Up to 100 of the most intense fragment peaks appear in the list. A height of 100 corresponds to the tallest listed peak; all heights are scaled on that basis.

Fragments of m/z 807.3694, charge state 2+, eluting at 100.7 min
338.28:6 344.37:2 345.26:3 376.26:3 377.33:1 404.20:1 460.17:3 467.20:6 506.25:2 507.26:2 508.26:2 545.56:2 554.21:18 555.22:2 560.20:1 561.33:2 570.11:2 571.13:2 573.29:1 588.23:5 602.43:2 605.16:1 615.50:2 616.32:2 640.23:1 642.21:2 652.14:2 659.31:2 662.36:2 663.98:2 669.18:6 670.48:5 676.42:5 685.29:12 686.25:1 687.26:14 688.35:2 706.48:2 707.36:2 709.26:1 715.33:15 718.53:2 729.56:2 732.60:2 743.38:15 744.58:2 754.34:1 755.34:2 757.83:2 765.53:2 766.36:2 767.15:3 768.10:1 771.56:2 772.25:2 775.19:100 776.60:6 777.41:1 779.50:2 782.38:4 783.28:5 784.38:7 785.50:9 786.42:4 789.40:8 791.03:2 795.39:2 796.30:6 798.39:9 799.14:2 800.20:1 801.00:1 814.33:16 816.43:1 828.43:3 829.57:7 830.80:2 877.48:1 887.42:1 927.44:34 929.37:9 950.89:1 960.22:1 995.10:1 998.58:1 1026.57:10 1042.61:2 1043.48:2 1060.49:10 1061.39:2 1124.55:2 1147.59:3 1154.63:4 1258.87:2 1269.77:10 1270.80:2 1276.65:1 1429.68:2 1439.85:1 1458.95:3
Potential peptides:
1) ALC(+57.02)DQVIEMSEYR (99%)
Modifications: carbamidomethylation on C3
Molecular formula: C67H108N18O24S2
Calculated monoisotopic mass: 1612.7225 Da
Matched intensity: 41%
Cleavages seen: 10 of 12
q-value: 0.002
Organism: Paratrimastix pyriformis
Ion assignments:
338.28	y2
467.20	y3
554.21	y4
685.29	y5
814.33	y6
927.44	y7
1026.57	y8
1154.63	y9
1429.68	y11
715.33	y11 2+
345.26	b3
460.17	b4
588.23	b5
687.26	b6
929.37	b8
1060.49	b9
1147.59	b10
796.30	y6-H2O
782.38	b7-H2O
783.28	b7-NH3
1043.48	b9-NH3
798.39	precursor-H2O 2+
555.22	y4 iso1
686.25	y5 iso1
688.35	b6 iso1
1061.39	b9 iso1

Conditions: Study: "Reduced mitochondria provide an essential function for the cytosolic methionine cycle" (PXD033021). Sampled organism(s): Paratrimastix pyriformis. Experimental condition: material: cells; tmt channels: differential centrifugation subcellular fractions (LOPIT). The digest was prepared with trypsin. Recorded with CID fragmentation (instrument: Orbitrap Fusion). Fragment m/z values are accurate only to about 0.5.